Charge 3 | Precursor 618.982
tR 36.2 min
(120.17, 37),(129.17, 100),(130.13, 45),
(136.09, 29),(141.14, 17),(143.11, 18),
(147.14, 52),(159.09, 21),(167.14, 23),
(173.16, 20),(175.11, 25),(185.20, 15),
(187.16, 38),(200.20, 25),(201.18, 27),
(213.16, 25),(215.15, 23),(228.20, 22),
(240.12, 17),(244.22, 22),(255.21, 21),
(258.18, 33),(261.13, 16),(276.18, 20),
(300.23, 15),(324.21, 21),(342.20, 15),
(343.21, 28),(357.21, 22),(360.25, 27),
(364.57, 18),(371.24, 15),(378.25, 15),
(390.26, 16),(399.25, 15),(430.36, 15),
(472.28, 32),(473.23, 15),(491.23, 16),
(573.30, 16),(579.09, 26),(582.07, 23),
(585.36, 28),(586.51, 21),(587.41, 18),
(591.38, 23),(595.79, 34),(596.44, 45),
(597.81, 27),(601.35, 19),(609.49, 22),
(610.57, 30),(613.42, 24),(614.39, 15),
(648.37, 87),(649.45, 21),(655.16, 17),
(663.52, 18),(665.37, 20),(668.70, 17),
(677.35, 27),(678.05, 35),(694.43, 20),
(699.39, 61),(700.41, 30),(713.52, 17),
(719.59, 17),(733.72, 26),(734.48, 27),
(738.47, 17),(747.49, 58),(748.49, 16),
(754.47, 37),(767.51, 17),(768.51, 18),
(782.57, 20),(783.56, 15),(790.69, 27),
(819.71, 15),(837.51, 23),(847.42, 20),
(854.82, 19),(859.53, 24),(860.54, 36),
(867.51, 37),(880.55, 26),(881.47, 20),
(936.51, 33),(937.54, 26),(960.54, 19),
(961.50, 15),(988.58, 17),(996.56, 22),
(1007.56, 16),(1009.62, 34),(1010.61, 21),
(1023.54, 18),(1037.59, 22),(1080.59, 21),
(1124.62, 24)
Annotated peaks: y1 (147.14), y2 (276.18), y5 (665.37), y6 (859.53), y7 (988.58), y9²⁺ (579.09), b2 (228.20), b3 (343.21), b4 (472.28), b5 (585.36), b6 (699.39), b8 (867.51), b9 (996.56), b10²⁺ (595.79), b11²⁺ (677.35), b13²⁺ (790.69), y2-H2O (258.18), y3-H2O (371.24), y5-NH3 (648.37), a2 (200.20), a1 or y1-H2O (129.17), imm. Y (136.09), y5-NH3 iso1 (649.45), b6 iso1 (700.41)
Best candidate: RADELNPAEH[Carbamidomethyl]YILEK
Estimated confidence: 90%
Could also be: none
PTMs: carbamidomethylation on H10; Chemical formula: C81H127N23O27; Intensity explained: 32%; Bond coverage: 11 of 14; Neutral mass: 1853.924 Da; Order taken from the database: R1-A2, P7-A8

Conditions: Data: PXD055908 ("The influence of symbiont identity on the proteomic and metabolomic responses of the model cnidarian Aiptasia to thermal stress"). Sample from Exaiptasia diaphana. Sample conditions: material: host tissue fraction (symbionts removed). The proteins underwent trypsin digestion. Acquisition: HCD on Orbitrap Fusion Lumos. Fragments were measured at unit resolution, so match them within 0.5 m/z.